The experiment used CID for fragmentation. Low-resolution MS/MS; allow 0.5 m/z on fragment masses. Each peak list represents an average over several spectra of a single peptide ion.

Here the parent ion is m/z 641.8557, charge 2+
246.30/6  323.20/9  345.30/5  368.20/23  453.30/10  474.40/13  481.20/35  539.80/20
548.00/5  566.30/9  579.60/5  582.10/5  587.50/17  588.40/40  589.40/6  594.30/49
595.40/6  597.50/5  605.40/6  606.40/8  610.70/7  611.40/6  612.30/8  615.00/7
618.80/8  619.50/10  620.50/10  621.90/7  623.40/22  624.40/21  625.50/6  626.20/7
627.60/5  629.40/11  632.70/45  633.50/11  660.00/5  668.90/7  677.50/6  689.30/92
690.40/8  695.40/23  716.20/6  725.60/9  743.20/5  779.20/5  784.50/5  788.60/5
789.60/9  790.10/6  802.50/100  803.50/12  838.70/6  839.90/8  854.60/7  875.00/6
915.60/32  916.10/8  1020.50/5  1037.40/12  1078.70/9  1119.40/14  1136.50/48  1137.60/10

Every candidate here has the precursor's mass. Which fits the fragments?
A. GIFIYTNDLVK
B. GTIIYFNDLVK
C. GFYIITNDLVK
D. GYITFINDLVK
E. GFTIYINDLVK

It's C: GFYIITNDLVK. Match counts for b and y ions: 9 for A, 8 for B, 15 for C, 7 for D and 9 for E.

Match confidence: confident, 99%
Fragment ions:
246.30  y2
345.30  y6^2+
368.20  b3
453.30  a4
474.40  y4
481.20  b4
539.80  y9^2+
588.40  y5
589.40  y5 iso1
594.30  b5
595.40  b5 iso1
632.70  precursor-18^2+
677.50  b6-18
689.30  y6
690.40  y6 iso1
695.40  b6
784.50  y7-18
802.50  y7
803.50  y7 iso1
915.60  y8
1020.50  b9-17
1037.40  b9
1078.70  y9
1136.50  b10
1137.60  b10 iso1